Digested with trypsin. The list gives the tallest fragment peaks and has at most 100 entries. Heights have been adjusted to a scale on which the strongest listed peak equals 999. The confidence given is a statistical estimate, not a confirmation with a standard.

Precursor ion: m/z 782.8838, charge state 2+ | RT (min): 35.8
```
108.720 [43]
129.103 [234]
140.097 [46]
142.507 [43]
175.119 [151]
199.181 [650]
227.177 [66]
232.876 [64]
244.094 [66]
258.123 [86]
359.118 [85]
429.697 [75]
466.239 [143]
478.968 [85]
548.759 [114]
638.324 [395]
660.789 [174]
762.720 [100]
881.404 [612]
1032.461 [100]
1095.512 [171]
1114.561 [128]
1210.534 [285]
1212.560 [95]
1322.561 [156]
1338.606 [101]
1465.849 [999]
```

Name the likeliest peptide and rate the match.
1. LIQDDVNETAYQR	secure

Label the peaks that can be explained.
| m/z | ion |
|---|---|
| 175.119 | y1 |
| 199.181 | a2 |
| 227.177 | b2 |
| 244.094 | internal QD |
| 359.118 | internal QDD |
| 466.239 | y3 |
| 638.324 | y5 |
| 660.789 | y11-18^2+ |
| 881.404 | y7 |
| 1095.512 | y9 |
| 1210.534 | y10 |
| 1338.606 | y11 |

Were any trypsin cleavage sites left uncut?
None.